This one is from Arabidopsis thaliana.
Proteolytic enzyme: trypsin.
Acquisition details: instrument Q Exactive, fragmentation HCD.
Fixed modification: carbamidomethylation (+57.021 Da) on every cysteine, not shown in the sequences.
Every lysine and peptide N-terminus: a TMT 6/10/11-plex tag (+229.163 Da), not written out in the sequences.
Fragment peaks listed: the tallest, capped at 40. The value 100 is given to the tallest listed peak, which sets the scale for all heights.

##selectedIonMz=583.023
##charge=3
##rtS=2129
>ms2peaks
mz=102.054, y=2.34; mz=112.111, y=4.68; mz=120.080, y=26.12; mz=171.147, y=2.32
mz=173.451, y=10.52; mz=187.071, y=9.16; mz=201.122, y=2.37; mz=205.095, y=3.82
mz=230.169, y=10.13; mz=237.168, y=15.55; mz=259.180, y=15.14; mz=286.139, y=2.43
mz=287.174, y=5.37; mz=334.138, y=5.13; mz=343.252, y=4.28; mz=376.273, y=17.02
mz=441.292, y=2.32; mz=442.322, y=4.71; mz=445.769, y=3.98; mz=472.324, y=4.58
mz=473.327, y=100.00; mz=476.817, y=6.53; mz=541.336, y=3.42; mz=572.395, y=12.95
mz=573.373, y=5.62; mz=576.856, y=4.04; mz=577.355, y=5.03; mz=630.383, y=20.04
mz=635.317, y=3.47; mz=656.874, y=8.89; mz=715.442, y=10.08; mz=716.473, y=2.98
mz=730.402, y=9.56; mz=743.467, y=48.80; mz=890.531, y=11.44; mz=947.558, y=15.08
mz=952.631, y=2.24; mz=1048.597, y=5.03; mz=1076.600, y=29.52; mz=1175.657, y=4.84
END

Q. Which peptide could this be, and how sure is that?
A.
- IVMGLFGEVVPK: firm

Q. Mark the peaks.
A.
376.273 → y(1)
473.327 → y(2)
237.168 → y(2)²⁺
572.395 → y(3)
343.252 → b(1)
442.322 → b(2)
630.383 → b(4)
743.467 → b(5)
890.531 → b(6)
947.558 → b(7)
1076.600 → b(8)
1175.657 → b(9)
1048.597 → a(8)
577.355 → p-NH3³⁺
187.071 → int GE
205.095 → int FG
286.139 → int GEV
334.138 → int FGE
102.054 → immonium E
120.080 → immonium F
230.169 → tag ion